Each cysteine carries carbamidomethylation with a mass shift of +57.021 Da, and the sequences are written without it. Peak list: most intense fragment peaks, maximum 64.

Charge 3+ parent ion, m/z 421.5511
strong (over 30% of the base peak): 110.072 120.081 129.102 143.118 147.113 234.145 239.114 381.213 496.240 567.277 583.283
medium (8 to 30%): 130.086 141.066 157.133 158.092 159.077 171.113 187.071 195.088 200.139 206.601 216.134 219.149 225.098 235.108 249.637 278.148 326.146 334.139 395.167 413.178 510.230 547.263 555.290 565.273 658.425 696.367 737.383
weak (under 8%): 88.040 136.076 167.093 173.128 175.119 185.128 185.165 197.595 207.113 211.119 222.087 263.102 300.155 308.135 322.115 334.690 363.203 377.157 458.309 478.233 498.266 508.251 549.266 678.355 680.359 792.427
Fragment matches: 88.040 [imm D]; 110.072 [imm H]; 120.081 [imm F]; 129.102 [y1-H2O]; 130.086 [y1-NH3]; 143.118 [int. LG-CO]; 147.113 [y1]; 157.133 [int. LA-CO]; 159.077 [int. AD-CO]; 171.113 [int. LG]; 185.128 [int. LA]; 187.071 [int. AD]; 207.113 [int. FS-CO]; 211.119 [a2]; 216.134 [y2-H2O]; 225.098 [int. HS]; 234.145 [y2]; 235.108 [int. FS]; 239.114 [b2]; 263.102 [int. DF]; 300.155 [int. LAD]; 308.135 [b3-H2O]; 326.146 [b3]; 334.139 [int. ADF]; 363.203 [y3-H2O]; 381.213 [y3]; 395.167 [b4-H2O]; 413.178 [b4]; 478.233 [y4-H2O]; 496.240 [y4]; 508.251 [b5-H2O]; 549.266 [y5-H2O]; 555.290 [a6]; 565.273 [b6-H2O]; 567.277 [y5]; 583.283 [b6]; 678.355 [b7-H2O]; 680.359 [y6]; 696.367 [b7]; 737.383 [y7]
Match: THSSLGLADFSK, confident
PTMs: none; Molecular formula: C55H87N15O19; Monoisotopic mass: 1261.6303 Da; Precursor error: +1.0 ppm; Protein's organism: Aliivibrio salmonicida; Precursor neutral mass: 1261.631 Da; Order not shown by the fragments: T1-H2

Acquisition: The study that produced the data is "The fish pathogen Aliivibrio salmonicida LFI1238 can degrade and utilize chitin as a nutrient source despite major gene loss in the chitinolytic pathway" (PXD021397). Taxonomy: Aliivibrio salmonicida LFI1238. Sample details: strain: LFI1238; medium: minimal medium with 1% beta-chitin as sole carbon source; time: mid-exponential phase. The proteins were cleaved with trypsin. Spectra from Q Exactive, fragmentation method HCD.